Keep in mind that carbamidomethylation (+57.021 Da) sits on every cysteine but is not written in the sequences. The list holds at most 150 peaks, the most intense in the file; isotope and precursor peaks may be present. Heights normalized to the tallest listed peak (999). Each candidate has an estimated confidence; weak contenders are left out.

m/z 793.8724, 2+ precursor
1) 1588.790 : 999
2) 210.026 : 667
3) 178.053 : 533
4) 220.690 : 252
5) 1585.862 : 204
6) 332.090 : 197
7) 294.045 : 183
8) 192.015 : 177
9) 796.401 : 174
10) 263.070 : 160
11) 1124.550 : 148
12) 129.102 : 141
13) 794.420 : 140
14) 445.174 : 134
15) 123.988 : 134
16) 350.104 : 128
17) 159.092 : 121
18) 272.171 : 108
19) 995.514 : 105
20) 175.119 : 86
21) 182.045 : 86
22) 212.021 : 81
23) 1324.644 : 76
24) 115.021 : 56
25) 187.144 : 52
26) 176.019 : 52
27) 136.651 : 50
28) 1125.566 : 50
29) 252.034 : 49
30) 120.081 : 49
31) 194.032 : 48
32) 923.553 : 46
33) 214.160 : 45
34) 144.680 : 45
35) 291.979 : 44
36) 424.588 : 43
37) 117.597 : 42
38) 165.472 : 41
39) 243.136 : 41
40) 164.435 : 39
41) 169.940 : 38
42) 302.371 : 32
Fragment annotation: [(175.119, "y1 +R"), (995.514, "y9"), (1124.550, "y10 +E"), (263.070, "b2 +DM(ox)"), (350.104, "b3 +S"), (332.090, "b3-18"), (445.174, "b4-18")]
ID: DM(ox)SLESIPTSTAYR
Estimated probability: 0.90
Molecular formula: C66H107N17O26S
Theoretical neutral mass: 1585.7294 Da
Mass error: +0.5 ppm
Matched intensity: 16%
Bonds covered: 5 of 13
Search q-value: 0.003
Neutral mass: 1585.730 Da
Stretches of unproven order: D1-M2, S6-Y13

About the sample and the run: Protease used: trypsin. The peptides were measured on Orbitrap Fusion. Peaks come from MaxQuant's processed lists, in which most multiply charged fragments are given as 1+.